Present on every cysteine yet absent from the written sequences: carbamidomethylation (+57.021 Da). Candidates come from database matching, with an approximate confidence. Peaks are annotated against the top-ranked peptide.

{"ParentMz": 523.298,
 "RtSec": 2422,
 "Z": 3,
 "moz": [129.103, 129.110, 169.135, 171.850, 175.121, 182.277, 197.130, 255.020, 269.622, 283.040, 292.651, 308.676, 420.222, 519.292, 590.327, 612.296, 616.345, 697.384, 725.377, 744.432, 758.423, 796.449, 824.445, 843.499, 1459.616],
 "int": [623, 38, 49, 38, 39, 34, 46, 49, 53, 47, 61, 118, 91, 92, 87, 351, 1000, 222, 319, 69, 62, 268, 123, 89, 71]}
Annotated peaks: internal PV-CO 169.135, y1 175.121, internal PV 197.130, y6²⁺ 308.676, y4 420.222, y5 519.292, b5 612.296, y6 616.345, b13²⁺ 697.384, b6 725.377, a7 796.449, b7 824.445
Call: DRGPWIVKPVASSR (confident)
Theoretical neutral mass: 1566.8631 Da | Protein: Tubulin polyglutamylase TTLL5 (TTLL5, Q6EMB2) | Residues: 173-186 | Taxon: Homo sapiens | Measured neutral mass: 1566.872 Da

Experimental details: Source organism: Homo sapiens. Digestion enzyme: trypsin. Peptide fragmentation: HCD.